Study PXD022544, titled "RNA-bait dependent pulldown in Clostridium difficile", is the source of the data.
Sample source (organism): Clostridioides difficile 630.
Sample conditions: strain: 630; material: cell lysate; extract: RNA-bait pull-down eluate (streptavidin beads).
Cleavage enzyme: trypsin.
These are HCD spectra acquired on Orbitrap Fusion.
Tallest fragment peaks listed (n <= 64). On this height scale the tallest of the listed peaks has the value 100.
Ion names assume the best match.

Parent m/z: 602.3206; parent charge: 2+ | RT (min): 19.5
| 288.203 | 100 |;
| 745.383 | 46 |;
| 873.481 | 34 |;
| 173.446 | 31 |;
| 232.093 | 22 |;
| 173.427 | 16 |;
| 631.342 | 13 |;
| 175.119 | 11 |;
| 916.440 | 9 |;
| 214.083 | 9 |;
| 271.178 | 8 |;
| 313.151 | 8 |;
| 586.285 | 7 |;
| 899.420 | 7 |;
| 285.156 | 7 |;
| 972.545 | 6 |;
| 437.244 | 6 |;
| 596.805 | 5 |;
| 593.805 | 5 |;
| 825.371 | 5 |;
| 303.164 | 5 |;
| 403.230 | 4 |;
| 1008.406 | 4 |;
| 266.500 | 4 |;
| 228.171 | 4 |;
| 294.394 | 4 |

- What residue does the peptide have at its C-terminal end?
  Arginine (R)

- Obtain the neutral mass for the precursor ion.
  M = (m/z − 1.00728) × 2 = 1202.627 Da.

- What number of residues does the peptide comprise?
  A total of 11 residues.

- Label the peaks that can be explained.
  - y1+, 175.119
- y2+, 288.203
- y3+, 403.230
- y5+, 631.342
- y6+, 745.383
- y7+, 873.481
- y7++, 437.244
- y8+, 972.545
- b3+, 232.093
- b9+, 916.440
- y2-NH3+, 271.178
- b3-H2O+, 214.083
- b4-H2O+, 313.151
- b9-NH3+, 899.420
- precursor-NH3++, 593.805
- internal VK, 228.171

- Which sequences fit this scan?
  1. SGSVKNEVDLR | 99%

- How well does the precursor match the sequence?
  Referenced to the computed m/z of 602.3200, the error is +0.9 ppm.

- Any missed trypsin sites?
  After K5; 1 in total.